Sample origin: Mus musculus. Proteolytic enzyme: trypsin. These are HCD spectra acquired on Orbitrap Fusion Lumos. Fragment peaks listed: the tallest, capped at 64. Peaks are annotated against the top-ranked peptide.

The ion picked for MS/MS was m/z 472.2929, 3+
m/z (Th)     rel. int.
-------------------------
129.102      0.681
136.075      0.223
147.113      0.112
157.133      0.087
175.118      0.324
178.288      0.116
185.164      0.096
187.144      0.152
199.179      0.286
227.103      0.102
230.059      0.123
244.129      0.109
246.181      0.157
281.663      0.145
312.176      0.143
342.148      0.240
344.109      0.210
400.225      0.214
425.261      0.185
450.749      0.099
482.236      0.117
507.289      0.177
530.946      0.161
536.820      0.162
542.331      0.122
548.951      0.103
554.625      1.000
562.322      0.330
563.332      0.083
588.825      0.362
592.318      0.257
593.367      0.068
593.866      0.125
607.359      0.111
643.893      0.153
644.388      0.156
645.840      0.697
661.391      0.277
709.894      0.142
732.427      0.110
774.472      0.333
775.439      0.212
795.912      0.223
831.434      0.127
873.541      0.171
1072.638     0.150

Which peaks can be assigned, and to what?
175.118 -> y1; 312.176 -> y2; 425.261 -> y3; 562.322 -> y4; 281.663 -> y4^2; 661.391 -> y5; 774.472 -> y6; 873.541 -> y7; 1072.638 -> y9; 536.820 -> y9^2; 593.367 -> y10^2; 643.893 -> y11^2; 542.331 -> b5

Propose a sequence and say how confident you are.
  KTIAQVLVHLHR - 0.99

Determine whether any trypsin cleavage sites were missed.
1 left uncut: after K1.